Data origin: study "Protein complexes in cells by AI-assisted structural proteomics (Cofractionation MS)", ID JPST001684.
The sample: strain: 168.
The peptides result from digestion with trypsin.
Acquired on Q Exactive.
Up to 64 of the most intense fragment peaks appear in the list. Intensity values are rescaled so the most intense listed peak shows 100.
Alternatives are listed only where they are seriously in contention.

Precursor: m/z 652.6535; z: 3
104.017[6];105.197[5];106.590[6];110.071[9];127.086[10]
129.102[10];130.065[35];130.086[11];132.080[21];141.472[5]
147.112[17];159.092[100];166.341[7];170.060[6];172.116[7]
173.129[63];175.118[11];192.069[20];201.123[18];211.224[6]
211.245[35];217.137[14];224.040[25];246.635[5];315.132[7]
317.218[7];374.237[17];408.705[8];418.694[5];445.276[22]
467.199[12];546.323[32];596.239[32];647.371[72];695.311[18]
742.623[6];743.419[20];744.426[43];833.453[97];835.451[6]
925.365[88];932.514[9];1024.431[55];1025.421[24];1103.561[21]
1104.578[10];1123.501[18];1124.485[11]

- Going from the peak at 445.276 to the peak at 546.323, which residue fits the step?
  For a gap of 101.047, the match is threonine (T), with residue mass 101.048.

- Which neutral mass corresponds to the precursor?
  It comes to 1954.939 Da, via (m/z − 1.00728) × 3.

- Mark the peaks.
  y1 = 147.112; y3 = 317.218; y4 = 374.237; y5 = 445.276; y6 = 546.323; y7 = 647.371; y8 = 833.453; y9 = 932.514; b5 = 467.199; b6 = 596.239; b7 = 695.311; b9 = 925.365; b10 = 1024.431; b11 = 1123.501; y1-H2O = 129.102; y1-NH3 = 130.086; imm H = 110.071; imm W = 159.092

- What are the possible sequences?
  SGNAHEVDDVVWTTAGGIK
Confidence: confident

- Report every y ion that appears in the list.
  y1, y3, y4, y5, y6, y7, y8 and y9.

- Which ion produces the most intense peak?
  It is imm W at m/z 159.092: the immonium ion of tryptophan.